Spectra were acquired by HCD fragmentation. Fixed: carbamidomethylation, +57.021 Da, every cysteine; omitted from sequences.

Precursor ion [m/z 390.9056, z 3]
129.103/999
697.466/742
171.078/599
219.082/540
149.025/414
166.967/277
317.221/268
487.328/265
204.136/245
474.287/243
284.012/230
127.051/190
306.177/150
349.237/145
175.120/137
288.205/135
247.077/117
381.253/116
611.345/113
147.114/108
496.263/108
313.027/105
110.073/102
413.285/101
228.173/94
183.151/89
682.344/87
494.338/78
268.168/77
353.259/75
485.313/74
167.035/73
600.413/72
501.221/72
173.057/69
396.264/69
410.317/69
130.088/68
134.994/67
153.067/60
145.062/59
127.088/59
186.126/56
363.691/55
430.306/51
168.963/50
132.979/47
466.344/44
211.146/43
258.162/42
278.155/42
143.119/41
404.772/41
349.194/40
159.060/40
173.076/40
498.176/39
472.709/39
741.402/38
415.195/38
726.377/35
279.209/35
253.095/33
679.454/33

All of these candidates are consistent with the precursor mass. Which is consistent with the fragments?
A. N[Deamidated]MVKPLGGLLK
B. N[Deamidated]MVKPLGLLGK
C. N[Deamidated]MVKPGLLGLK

Candidate B. A count of matched b and y ions gives 9 for A, 11 for B and 9 for C.

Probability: 0.99
Fragment ions: 129.103 = y1-H2O | 130.088 = y1-NH3 | 147.114 = y1 | 186.126 = y2-H2O | 204.136 = y2 | 219.082 = a2 | 247.077 = b2 | 268.168 = int PLG | 317.221 = y3 | 349.237 = y7++ | 381.253 = int PLGL | 396.264 = int KPLG | 404.772 = y8-NH3++ | 413.285 = y8++ | 430.306 = y4 | 487.328 = y5 | 494.338 = int PLGLL | 600.413 = y6 | 697.466 = y7 | 741.402 = b7